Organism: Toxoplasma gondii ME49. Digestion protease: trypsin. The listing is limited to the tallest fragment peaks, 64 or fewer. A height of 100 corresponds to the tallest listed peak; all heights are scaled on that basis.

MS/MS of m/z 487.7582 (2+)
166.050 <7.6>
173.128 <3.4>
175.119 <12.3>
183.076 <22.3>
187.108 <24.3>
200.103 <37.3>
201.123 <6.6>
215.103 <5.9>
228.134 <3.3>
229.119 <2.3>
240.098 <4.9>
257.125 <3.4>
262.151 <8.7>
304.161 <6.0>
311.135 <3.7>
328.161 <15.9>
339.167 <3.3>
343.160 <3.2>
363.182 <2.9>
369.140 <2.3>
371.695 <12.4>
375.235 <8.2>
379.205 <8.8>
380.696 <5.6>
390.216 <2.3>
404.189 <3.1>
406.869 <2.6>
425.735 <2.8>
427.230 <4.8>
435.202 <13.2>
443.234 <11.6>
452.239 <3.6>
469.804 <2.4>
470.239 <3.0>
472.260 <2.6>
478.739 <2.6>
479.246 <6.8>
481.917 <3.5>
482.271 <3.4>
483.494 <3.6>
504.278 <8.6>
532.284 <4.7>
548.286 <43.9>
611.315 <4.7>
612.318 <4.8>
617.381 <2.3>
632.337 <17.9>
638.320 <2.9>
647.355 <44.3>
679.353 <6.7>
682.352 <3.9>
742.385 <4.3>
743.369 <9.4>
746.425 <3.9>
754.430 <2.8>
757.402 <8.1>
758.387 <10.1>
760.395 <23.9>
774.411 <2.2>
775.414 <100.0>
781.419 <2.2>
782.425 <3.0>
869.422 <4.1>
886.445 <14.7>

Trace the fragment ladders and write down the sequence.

Precursor neutral mass is 973.502 Da (m/z 487.7582, charge state 2+).

y series, read from the C-terminus, beginning at water plus a proton (19.018):
y1 175.119: +156.101 = R
y2 304.161: +129.042 = E
y3 435.202: +131.041 = M
y4 548.286: +113.084 = L/I
y5 647.355: +99.069 = V
y6 775.414: +128.059 = Q
From the last y ion to the intact peptide (MH+): 199.10 = maybe A + Q; order not shown

b-ion ladder, read starting at the N-terminus, from a single proton (1.007):
b2 200.103: +199.096 = maybe A + Q; order not shown
b3 328.161: +128.058 = Q
b4 427.230: +99.069 = V

These singly charged ions give only part of the sequence: <gap 199.096>QVLMER. L = Leu or Ile.

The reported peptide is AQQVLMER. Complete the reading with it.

- AQ: calculated 199.096, observed 199.096
The whole peptide comes to 973.502 Da, against 973.502 measured.

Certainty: 0.99
Peak assignments:
175.119: y_1
183.076: b_2-NH3
200.103: b_2
228.134: internal-QV
257.125: internal-QQ
304.161: y_2
311.135: b_3-NH3
328.161: b_3
379.205: y_6-H2O 2+
427.230: b_4
435.202: y_3
443.234: y_7-H2O 2+
452.239: y_7 2+
472.260: internal-QVLM
479.246: parent-NH3 2+
548.286: y_4
647.355: y_5
757.402: y_6-H2O
758.387: y_6-NH3
775.414: y_6
886.445: y_7-NH3